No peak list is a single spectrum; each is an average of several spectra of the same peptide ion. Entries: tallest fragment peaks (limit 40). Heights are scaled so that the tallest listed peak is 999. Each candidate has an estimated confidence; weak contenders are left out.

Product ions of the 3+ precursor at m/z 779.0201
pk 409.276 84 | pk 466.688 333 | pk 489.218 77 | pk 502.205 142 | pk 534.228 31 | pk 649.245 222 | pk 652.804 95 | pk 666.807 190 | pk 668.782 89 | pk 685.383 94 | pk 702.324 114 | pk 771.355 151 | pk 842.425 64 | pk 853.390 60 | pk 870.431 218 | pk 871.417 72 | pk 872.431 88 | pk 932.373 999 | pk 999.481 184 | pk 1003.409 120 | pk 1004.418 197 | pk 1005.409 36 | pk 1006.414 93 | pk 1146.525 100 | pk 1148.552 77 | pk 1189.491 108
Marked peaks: int(PVLV) = 409.276, y7^2 = 466.688, y4 = 489.218, y8^2 = 502.205, int(EFWA) = 534.228, y5 = 649.245, y10^2 = 668.782, int(PVLVEF) = 685.383, b7 = 771.355, a8 = 842.425, b8 = 870.431, y7 = 932.373, b9 = 999.481, y8 = 1003.409, b10 = 1146.525, y9 = 1189.491
Proposed peptides:
* AC[+57.0215]ETPVLVEFWAPWC[+57.0215]GPC[+57.0215]R - good, 90%
Formula: C105H151N27O28S3 | Matched intensity: 75% | Bonds covered: 8 of 18 | From protein: Thioredoxin M-type, chloroplastic (TRM1, Q41864) | Order not fixed by the main ion series: A1-L7, P13-W14, G16-R19

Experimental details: Derived from Zea mays. Fragmented by CID.